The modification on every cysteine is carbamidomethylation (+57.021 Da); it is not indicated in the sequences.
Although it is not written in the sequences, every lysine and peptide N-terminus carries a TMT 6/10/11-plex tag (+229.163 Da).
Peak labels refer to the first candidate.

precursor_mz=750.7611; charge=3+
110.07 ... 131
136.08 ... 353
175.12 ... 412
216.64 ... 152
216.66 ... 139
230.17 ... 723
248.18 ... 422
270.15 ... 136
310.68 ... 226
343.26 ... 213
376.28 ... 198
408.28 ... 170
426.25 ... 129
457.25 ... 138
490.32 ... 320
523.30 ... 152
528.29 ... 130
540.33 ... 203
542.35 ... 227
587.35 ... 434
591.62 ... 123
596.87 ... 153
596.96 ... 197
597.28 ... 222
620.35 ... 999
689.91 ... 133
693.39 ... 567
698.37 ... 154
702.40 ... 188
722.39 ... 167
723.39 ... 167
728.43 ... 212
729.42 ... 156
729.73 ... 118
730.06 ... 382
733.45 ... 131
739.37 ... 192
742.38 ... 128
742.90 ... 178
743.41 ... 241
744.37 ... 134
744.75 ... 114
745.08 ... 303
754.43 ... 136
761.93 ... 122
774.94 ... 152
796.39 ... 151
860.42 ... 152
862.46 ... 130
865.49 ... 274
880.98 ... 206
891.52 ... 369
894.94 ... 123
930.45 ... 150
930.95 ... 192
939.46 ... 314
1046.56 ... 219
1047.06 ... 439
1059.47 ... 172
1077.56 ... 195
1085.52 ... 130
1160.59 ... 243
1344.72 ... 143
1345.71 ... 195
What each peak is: 110.07 (immonium H); 230.17 (tag ion); 376.28 (y1+); 490.32 (y2+); 542.35 (b3+); 587.35 (y6++); 693.39 (y8++); 702.40 (y4+); 728.43 (b4+); 744.75 (parent-H2O+++); 745.08 (parent-NH3+++); 761.93 (y9++); 774.94 (b9++); 865.49 (b5+); 880.98 (b11++); 1077.56 (b7+)
Putative IDs:
#1 ALQWHPDKNPDNK, 98%
Modifications: only the fixed ones; Monoisotopic mass: 2249.2525 Da; Intensity explained: 30%; Stretches of unproven order: A1-Q3, P6-D7, K8-N9, P10-D11

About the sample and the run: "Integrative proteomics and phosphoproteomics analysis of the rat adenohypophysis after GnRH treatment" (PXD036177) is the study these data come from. Sample: Rattus norvegicus. Recorded for this sample: material: adenohypophysis; multiplexed conditions: negative control and GnRH (gonadorelin) treated. The enzyme used for digestion was trypsin. The peptide ions were fragmented by HCD; the mass spectrometer was Q Exactive HF.